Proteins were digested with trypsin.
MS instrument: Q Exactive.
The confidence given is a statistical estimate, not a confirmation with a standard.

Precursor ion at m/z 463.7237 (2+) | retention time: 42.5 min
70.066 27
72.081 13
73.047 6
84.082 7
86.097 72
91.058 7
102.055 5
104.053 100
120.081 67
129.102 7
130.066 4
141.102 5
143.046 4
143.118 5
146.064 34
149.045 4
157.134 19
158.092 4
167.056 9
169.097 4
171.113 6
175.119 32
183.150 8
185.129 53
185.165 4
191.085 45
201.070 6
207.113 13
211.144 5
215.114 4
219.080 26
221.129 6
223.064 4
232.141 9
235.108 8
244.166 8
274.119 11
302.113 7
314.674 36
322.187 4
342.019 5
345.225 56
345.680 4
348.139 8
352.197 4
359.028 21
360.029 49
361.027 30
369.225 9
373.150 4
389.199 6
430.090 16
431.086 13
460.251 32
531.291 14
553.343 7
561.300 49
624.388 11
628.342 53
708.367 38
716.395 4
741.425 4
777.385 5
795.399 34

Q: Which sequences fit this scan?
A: MSFTDLGR [99%]

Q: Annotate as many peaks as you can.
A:
ion	m/z
imm L/I	86.10
imm M	104.05
imm F	120.08
int. LG-CO	143.12
y1-NH3	158.09
int. LG	171.11
y1	175.12
a2	191.09
b2-H2O	201.07
int. SF-CO	207.11
y2-NH3	215.11
b2	219.08
y2	232.14
int. SF	235.11
y3	345.23
y6-H2O^2+	345.68
b3-H2O	348.14
y7-H2O^2+	389.20
y4	460.25
y5	561.30
y6	708.37
y7-H2O	777.39
y7	795.40

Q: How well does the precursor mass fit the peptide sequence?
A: The calculated m/z is 463.7237, so the error is +0.1 ppm.